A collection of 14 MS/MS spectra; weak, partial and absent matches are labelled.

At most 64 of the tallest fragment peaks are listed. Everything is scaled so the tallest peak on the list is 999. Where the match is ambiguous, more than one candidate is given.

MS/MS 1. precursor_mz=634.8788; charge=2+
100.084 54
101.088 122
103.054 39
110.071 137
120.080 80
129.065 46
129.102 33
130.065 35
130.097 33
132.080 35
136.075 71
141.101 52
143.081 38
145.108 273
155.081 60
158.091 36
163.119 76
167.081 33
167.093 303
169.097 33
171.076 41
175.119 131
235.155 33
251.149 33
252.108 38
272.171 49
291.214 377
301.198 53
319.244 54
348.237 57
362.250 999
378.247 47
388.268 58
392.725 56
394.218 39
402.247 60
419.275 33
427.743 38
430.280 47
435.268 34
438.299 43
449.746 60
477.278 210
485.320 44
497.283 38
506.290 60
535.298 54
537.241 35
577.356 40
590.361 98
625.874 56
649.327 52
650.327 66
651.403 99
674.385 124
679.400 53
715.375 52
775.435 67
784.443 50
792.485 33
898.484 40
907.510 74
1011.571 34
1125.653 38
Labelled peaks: 291.214: y1 +K(itraq4), 362.250: y2 +A, 477.278: y3 +D, 590.361: y4 +L, 784.443: y5 +H(cam), 392.725: y5^2, 898.484: y7 +GG, 449.746: y7^2, 1011.571: y8 +L, 506.290: y8^2, 485.320: b4, 679.400: b5 +H(cam), 792.485: b6 +L, 907.510: b7 +D, 497.283: y8-H2O^2, 651.403: a5, 625.874: precursor-H2O^2, 252.108: int. GH(cam), 110.071: immonium H, 145.108: cleaved tag
First choice: (itraq4)-ILGGH(cam)LDAK(itraq4) (confidence 0.75); alternatively other (confidence 0.25)

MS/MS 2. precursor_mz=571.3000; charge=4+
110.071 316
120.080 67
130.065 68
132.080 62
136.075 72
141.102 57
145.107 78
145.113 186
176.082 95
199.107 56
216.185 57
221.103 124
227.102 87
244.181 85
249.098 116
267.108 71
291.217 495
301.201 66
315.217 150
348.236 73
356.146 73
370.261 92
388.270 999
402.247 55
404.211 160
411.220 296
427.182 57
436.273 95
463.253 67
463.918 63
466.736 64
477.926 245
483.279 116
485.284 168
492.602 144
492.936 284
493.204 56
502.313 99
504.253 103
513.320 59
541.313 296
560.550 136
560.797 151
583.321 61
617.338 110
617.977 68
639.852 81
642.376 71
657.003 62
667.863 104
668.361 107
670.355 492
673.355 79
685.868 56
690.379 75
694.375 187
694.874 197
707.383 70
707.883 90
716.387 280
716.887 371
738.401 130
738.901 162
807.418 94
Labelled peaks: 291.217: y1 +K(itraq4), 388.270: y2 +P, 502.313: y3 +N, 738.401: y12^2, 244.181: b1 +(itraq4)-V, 315.217: b2 +A, 541.313: b4 +PE, 670.355: b5 +E, 807.418: b6 +H, 404.211: b6^2, 370.261: y2-H2O, 485.284: y3-NH3, 466.736: y7-H2O^2, 216.185: a1, 513.320: a4, 356.146: int. PEE, 427.182: int. APEE, 493.204: int. PEEH, 110.071: immonium H, 738.901: y12^2+i
First choice: (itraq4)-VAPEEHPTLLTEAPLNPK(itraq4) + a calcium ion in place of two protons (+37.947 Da) (site open) (confidence 0.40); alternatively other (confidence 0.60)

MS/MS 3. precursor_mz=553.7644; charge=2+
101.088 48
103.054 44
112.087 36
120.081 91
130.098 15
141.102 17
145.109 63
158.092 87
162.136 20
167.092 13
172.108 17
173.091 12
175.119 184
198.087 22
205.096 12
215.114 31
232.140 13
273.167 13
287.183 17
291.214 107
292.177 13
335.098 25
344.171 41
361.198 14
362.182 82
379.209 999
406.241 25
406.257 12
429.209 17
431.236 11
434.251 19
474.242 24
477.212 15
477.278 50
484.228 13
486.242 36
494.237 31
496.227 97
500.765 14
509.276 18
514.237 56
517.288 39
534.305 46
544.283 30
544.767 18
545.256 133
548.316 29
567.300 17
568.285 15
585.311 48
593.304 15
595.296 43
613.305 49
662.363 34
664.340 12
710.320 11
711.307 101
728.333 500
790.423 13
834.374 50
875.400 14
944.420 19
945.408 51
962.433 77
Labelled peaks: 175.119: y1 +R, 232.140: y2 +G, 379.209: y3 +F, 494.237: y4 +D, 593.304: y5 +V, 834.374: y8 +D(-h2o)GS, 273.167: b1 +(itraq4)-Q, 514.237: b4 +D(-h2o)GS, 613.305: b5 +V, 728.333: b6 +D, 875.400: b7 +F, 158.092: y1-NH3, 215.114: y2-NH3, 361.198: y3-H2O, 362.182: y3-NH3, 477.212: y4-NH3, 496.227: b4-H2O, 595.296: b5-H2O, 710.320: b6-H2O, 711.307: b6-NH3, 486.242: a4, 585.311: a5, 544.767: precursor-H2O^2, 545.256: precursor-NH3^2, 205.096: int. FG, 112.087: immonium R-NH3, 120.081: immonium F, 145.109: cleaved tag
First choice: (itraq4)-QD(-h2o)GSVDFGR (confidence 0.60); alternatively (itraq4)-QDGS(-h2o)VDFGR (confidence 0.25)

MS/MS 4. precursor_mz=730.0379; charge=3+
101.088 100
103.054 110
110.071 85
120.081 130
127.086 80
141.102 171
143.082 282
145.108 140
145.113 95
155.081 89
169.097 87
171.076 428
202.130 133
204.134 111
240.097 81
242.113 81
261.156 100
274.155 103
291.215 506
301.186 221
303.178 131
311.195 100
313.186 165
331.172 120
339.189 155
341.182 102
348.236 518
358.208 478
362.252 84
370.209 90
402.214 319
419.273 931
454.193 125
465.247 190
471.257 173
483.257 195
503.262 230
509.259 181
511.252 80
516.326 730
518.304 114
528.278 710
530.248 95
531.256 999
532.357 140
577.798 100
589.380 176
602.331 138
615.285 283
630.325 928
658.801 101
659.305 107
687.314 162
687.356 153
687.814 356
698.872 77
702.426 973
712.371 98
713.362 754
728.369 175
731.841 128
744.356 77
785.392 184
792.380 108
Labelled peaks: 291.215: y1 +K(itraq4), 348.236: y2 +G, 419.273: y3 +A, 532.357: y4 +L, 589.380: y5 +G, 702.426: y6 +P(ox), 202.130: b1 +(itraq4)-G, 339.189: b2 +H, 509.259: b4 +P(ox)G, 792.380: b7 +P(ox)P(ox)G, 530.248: b10^2 +PP(ox)G, 658.801: b12^2 +EQ, 687.314: b13^2 +G, 311.195: a2, 341.182: int. GLP(ox)G, 454.193: int. P(ox)GP(ox)P(ox)G, 110.071: immonium H, 145.108: cleaved tag, 659.305: b12^2+i
First choice: (itraq4)-GHP(ox)GP(ox)P(ox)GPP(ox)GEQGLP(ox)GLAGK(itraq4) (confidence 0.35); alternatively other (confidence 0.65)

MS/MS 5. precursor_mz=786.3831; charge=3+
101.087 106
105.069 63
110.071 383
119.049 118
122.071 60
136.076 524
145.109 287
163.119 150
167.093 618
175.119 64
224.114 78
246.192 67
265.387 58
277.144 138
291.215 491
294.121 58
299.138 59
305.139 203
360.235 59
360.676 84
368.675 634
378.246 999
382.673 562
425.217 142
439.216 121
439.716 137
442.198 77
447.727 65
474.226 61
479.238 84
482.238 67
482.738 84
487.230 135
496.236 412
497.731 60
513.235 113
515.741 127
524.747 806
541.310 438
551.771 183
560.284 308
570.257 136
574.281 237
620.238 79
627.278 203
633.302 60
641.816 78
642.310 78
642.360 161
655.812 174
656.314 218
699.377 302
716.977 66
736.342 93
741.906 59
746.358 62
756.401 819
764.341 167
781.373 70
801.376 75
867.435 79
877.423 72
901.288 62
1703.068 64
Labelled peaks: 291.215: y1 +K(itraq4), 378.246: y2 +S, 541.310: y3 +Y, 642.360: y4 +T, 699.377: y5 +G, 756.401: y6 +G, 305.139: b1 +(itraq4)-C(cam), 442.198: b2 +H, 513.235: b3 +A, 570.257: b4 +G, 764.341: b5 +H(cam), 382.673: b5^2, 877.423: b6 +L, 439.216: b6^2, 496.236: b7^2 +N, 524.747: b8^2 +G, 574.281: b9^2 +V, 655.812: b10^2 +Y, 801.376: b12^2 +YQ, 360.235: y2-H2O, 867.435: y7-NH3, 487.230: b7-H2O^2, 515.741: b8-H2O^2, 277.144: a1, 736.342: a5, 479.238: int. GH(cam)LN, 110.071: immonium H, 136.076: immonium Y, 145.109: cleaved tag, 656.314: b10^2+i
First choice: (itraq4)-C(cam)HAGH(cam)LNGVYYQGGTYSK(itraq4) (confidence 0.65); alternatively (itraq4)-C(cam)H(cam)AGHLNGVYYQGGTYSK(itraq4) (confidence 0.05); alternatively other (confidence 0.30)

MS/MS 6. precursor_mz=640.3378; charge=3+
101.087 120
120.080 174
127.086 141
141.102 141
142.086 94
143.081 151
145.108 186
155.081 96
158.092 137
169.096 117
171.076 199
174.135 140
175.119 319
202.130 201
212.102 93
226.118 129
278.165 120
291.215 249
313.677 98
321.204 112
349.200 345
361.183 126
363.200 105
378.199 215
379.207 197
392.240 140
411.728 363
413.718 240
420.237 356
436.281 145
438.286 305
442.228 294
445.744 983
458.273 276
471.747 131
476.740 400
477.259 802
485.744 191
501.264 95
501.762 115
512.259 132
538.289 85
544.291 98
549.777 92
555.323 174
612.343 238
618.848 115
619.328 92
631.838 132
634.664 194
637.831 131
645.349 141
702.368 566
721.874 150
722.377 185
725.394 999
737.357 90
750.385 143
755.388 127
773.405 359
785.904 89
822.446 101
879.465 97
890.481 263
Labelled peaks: 175.119: y1 +R, 458.273: y4 +P(ox)GI, 555.323: y5 +P, 278.165: y5^2, 612.343: y6 +G, 725.394: y7 +P(ox), 363.200: y7^2, 822.446: y8 +P, 411.728: y8^2, 879.465: y9 +G, 202.130: b1 +(itraq4)-G, 158.092: y1-NH3, 512.259: b9-NH3^2, 174.135: a1, 634.664: precursor-NH3^3, 145.108: cleaved tag
First choice: (itraq4)-GDQGLPGDRGPP(ox)GPP(ox)GIR (confidence 0.40); alternatively other (confidence 0.60)

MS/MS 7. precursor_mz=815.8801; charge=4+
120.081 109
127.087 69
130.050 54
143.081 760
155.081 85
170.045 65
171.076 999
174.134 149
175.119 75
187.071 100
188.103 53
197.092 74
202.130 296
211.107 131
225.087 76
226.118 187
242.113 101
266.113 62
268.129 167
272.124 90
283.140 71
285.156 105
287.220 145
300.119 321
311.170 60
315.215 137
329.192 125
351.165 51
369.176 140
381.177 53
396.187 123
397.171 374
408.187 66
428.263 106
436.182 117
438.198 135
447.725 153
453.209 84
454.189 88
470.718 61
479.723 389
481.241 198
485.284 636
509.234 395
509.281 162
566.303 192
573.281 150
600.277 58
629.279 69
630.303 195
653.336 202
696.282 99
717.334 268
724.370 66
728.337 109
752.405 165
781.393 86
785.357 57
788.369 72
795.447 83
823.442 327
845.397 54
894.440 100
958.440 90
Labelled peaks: 175.119: y1 +R, 329.192: y3 +GP, 573.281: y5 +PM(ox), 630.303: y6 +G, 717.334: y7 +S, 788.369: y8 +A, 845.397: y9 +G, 958.440: y10 +P(ox), 479.723: y10^2, 629.279: y13^2 +P(ox)GE, 202.130: b1 +(itraq4)-G, 315.215: b2 +L, 428.263: b3 +P(ox), 485.284: b4 +G, 752.405: b7 +PP(ox)G, 823.442: b8 +A, 509.281: y5-CH4SO, 566.303: y6-CH4SO, 653.336: y7-CH4SO, 724.370: y8-CH4SO, 781.393: y9-CH4SO, 894.440: y10-CH4SO, 447.725: y10-CH4SO^2, 470.718: y10-H2O^2, 174.134: a1, 287.220: a2, 795.447: a8, 242.113: int. P(ox)GA, 268.129: int. P(ox)GP, 283.140: int. GPQ, 300.119: int. GEP(ox), 381.177: int. P(ox)GPP(ox), 396.187: int. P(ox)GPQ, 397.171: int. P(ox)PGE, 438.198: int. P(ox)GPP(ox)G, 453.209: int. P(ox)GPQG, 509.234: int. P(ox)GPP(ox)GA, 600.277: int. P(ox)GPQGF, 120.081: immonium F
First choice: (itraq4)-GLP(ox)GPP(ox)GAP(ox)GPQGFQGP(ox)PGEP(ox)GEP(ox)GASGPM(ox)GPR (confidence 0.15); alternatively (itraq4)-GLP(ox)GP(ox)PGAP(ox)GPQGFQGPP(ox)GEP(ox)GEP(ox)GASGPM(ox)GPR (confidence 0.15); alternatively other (confidence 0.70)

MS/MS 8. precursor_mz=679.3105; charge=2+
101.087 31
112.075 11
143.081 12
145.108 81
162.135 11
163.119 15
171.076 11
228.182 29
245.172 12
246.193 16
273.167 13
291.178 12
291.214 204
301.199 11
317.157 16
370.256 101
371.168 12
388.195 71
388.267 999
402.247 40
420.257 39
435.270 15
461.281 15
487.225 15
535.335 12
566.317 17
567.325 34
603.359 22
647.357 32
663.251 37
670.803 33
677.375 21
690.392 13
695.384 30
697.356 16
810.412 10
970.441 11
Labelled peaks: 291.214: y1 +K(itraq4), 420.257: y2 +E, 567.325: y3 +F, 695.384: y4 +Q, 810.412: y5 +D, 970.441: y6 +C(cam), 273.167: b1 +(itraq4)-Q, 388.195: b2 +N(deam), 663.251: b4 +C(cam)D, 402.247: y2-H2O, 677.375: y4-H2O, 371.168: b2-NH3, 245.172: a1, 670.803: precursor-NH3^2, 145.108: cleaved tag
First choice: (itraq4)-QN(deam)C(cam)DQFEK(itraq4) (confidence 0.90)

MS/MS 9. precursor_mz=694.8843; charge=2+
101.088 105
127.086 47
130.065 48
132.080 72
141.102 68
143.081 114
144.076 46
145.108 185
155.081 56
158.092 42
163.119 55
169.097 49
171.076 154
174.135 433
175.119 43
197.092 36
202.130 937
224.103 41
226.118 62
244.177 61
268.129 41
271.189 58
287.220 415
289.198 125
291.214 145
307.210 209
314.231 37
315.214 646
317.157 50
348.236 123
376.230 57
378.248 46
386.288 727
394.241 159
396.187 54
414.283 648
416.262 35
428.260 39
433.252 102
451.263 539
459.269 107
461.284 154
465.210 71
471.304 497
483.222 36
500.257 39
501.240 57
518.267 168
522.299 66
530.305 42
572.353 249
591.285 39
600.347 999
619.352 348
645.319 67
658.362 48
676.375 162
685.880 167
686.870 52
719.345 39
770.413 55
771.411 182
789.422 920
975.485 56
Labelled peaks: none
First choice: no reliable match

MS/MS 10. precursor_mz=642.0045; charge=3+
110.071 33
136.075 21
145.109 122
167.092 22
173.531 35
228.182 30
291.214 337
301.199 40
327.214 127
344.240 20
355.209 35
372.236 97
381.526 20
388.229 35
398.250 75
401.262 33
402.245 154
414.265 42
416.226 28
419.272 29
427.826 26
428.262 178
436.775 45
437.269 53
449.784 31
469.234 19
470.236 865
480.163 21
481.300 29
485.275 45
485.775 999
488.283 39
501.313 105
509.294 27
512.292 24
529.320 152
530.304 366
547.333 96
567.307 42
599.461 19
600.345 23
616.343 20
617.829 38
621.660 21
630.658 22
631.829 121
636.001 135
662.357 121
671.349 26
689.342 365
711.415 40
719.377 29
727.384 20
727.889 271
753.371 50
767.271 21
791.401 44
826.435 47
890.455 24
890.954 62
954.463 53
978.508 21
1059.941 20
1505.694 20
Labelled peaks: 291.214: y1 +K(itraq4), 419.272: y2 +Q, 547.333: y3 +Q, 662.357: y4 +D, 791.401: y5 +E, 954.463: y6 +Y, 671.349: y8^2 +K(itraq4)D, 727.889: y9^2 +L, 355.209: b2 +(itraq4)-E(-h2o)V, 470.236: b3 +D, 428.262: b5^2 +LK(itraq4), 485.775: b6^2 +D, 567.307: b7^2 +Y, 631.829: b8^2 +E, 689.342: b9^2 +D, 753.371: b10^2 +Q, 401.262: y2-H2O, 402.245: y2-NH3, 529.320: y3-H2O, 530.304: y3-NH3, 719.377: y9-NH3^2, 327.214: a2, 636.001: precursor-H2O^3, 388.229: int. K(itraq4)D, 501.313: int. DLK(itraq4), 616.343: int. DLK(itraq4)D, 136.075: immonium Y, 145.109: cleaved tag
First choice: (itraq4)-E(-h2o)VDLK(itraq4)DYEDQQK(itraq4) (confidence 0.70); alternatively (itraq4)-EVD(-h2o)LK(itraq4)DYEDQQK(itraq4) (confidence 0.15)

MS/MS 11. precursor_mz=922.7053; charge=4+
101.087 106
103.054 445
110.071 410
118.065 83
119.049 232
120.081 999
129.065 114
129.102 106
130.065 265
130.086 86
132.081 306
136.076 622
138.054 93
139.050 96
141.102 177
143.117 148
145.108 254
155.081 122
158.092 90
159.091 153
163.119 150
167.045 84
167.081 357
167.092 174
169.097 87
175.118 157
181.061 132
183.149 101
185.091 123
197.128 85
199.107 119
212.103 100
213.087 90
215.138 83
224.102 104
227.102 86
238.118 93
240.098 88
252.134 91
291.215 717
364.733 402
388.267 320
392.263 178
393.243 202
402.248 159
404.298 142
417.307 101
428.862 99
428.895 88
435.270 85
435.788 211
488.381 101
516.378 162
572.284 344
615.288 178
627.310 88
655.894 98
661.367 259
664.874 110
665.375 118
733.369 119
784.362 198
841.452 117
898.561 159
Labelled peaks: 175.118: y1 +R, 572.284: y4 +SYF, 784.362: y6 +PD, 417.307: b1 +(itraq4)-K(itraq4), 516.378: b2 +V, 364.733: b4^2 +PD, 393.243: b5^2 +G, 898.561: b6 +L, 158.092: y1-NH3, 615.288: y10-NH3^2, 488.381: a2, 110.071: immonium H, 120.081: immonium F, 136.076: immonium Y, 145.108: cleaved tag
First choice: (itraq4)-K(itraq4)VPDGLPSALEQLYM(ox)EHNN(deam)VYTVPDSYFR (confidence 0.15); alternatively (itraq4)-K(itraq4)VPDGLPSALEQLYM(ox)EHN(deam)NVYTVPDSYFR (confidence 0.15); alternatively (itraq4)-K(itraq4)VPDGLPSALEQLYM(ox)EHNNVYTVPDSYFR selected as M+1 (confidence 0.10); alternatively (itraq4)-K(itraq4)VPDGLPSALEQ(deam)LYM(ox)EHNNVYTVPDSYFR (confidence 0.05); alternatively other (confidence 0.55)

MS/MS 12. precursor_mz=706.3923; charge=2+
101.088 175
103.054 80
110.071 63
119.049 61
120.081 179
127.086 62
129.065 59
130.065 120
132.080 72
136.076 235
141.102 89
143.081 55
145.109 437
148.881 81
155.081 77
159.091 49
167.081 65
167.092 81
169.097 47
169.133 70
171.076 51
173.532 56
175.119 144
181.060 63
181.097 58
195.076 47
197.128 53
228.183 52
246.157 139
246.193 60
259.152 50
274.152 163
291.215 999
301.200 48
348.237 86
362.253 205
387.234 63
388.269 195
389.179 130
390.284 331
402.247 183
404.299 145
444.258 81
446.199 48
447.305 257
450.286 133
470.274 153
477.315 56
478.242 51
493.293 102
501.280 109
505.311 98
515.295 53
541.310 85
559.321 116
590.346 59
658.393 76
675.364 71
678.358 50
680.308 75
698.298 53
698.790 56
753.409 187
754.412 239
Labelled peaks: 291.215: y1 +K(itraq4), 362.253: y2 +A, 493.293: y3 +M, 753.409: y5 +PY, 274.152: b1 +(itraq4)-E, 387.234: b2 +L, 559.321: b4 +TA, 658.393: b5 +V, 470.274: b3-H2O, 541.310: b4-H2O, 246.157: a1, 136.076: immonium Y, 145.109: cleaved tag, 754.412: y5+i
First choice: (itraq4)-ELTAVPYMAK(itraq4) selected as M+1 (confidence 0.90)

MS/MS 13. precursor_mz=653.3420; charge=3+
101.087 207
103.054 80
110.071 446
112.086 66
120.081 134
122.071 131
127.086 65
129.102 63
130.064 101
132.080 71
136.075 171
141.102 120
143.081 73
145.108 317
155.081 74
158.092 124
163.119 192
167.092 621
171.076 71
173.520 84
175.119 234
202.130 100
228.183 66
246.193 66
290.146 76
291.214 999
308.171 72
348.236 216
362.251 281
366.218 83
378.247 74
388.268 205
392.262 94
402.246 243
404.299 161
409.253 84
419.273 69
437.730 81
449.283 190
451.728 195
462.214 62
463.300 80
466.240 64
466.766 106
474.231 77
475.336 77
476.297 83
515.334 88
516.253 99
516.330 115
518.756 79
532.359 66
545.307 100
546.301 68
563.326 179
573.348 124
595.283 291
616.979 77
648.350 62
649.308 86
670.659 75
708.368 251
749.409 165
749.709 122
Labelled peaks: 291.214: y1 +K(itraq4), 362.251: y2 +A, 449.283: y3 +S, 563.326: y4 +N, 749.409: y5 +W, 308.171: b1 +(itraq4)-Y, 466.240: b3 +SA, 595.283: b4 +E, 708.368: b5 +L, 451.728: b6^2 +H(cam), 546.301: y4-NH3, 110.071: immonium H, 136.075: immonium Y, 145.108: cleaved tag
First choice: (itraq4)-YSAELH(cam)VAHWNSAK(itraq4) (confidence 0.70); alternatively other (confidence 0.30)

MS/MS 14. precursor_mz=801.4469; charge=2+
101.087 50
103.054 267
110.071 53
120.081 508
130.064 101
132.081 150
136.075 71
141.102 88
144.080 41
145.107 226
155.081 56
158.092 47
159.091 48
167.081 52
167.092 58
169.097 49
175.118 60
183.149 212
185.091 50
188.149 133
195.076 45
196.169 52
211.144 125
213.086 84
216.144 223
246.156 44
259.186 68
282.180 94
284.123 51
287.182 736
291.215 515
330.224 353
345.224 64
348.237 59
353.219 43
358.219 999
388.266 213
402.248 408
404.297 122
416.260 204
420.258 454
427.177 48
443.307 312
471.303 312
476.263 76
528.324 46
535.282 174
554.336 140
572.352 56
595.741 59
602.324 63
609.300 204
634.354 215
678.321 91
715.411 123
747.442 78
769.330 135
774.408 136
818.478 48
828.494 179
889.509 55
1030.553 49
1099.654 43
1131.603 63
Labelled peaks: 175.118: y1 +R, 345.224: y3 +LG, 416.260: y4 +A, 602.324: y5 +E(cam), 715.411: y6 +L, 828.494: y7 +I, 1030.553: y9 +SD, 1131.603: y10 +T, 216.144: b1 +(itraq4)-A, 287.182: b2 +A, 358.219: b3 +A, 471.303: b4 +I, 572.352: b5 +T, 774.408: b7 +SD, 158.092: y1-NH3, 554.336: b5-H2O, 188.149: a1, 259.186: a2, 330.224: a3, 443.307: a4, 145.107: cleaved tag
First choice: (itraq4)-AAAITSDILE(cam)ALGR (confidence 0.90)

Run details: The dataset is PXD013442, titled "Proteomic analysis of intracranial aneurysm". Source species: Homo sapiens. Pooled tissue disrupted in liquid nitrogen, lysed in 0.5% SDS/100 mM TEAB, BCA assay; serum pooled and depleted with MARS-14 column; iTRAQ labelling; LC-MS/MS on LTQ Orbitrap. Sample details: material: brain vessel tissue; groups in itraq mix: control and three intracranial aneurysm subgroups (pooled). Enzymatic digestion was performed using trypsin. These are HCD spectra acquired on LTQ Orbitrap.